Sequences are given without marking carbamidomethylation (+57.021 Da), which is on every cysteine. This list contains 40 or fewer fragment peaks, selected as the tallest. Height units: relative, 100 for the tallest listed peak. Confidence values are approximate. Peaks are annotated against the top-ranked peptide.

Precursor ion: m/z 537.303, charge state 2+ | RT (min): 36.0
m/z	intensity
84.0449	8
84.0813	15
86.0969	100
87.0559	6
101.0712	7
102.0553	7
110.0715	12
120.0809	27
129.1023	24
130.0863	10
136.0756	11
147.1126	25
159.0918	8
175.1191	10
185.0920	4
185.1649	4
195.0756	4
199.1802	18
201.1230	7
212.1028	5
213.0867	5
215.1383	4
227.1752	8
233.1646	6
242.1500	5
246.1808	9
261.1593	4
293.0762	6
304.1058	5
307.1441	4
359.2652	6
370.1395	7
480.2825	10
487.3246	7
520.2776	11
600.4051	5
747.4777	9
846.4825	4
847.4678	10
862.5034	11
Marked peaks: 84.0449 (Imm-Q-NH3); 84.0813 (Imm-K-NH3); 86.0969 (Imm-L/I); 87.0559 (a(1)); 101.0712 (Imm-Q); 120.0809 (Imm-F); 129.1023 (y(1)-H2O); 130.0863 (y(1)-NH3); 147.1126 (y(1)); 185.0920 (int. PD-CO); 195.0756 (b(2)-NH3); 212.1028 (b(2)); 213.0867 (int. PD); 233.1646 (int. FL-CO); 242.1500 (int. LQ); 246.1808 (y(2)); 261.1593 (int. FL); 359.2652 (y(3)); 480.2825 (y(8)++); 487.3246 (y(4)); 600.4051 (y(5)); 747.4777 (y(6)); 862.5034 (y(7))
ID: NPDFLQIVK, very strong, 99%
Bonds covered: 8 of 8
Order taken from the database: none

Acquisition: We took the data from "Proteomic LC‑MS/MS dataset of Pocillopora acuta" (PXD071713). Organism: Pocillopora acuta. Sample conditions: material: whole larvae (pool of 10); time: stage 4 settler. The proteins were cleaved with trypsin. Which instrument and fragmentation? Q Exactive HF and HCD.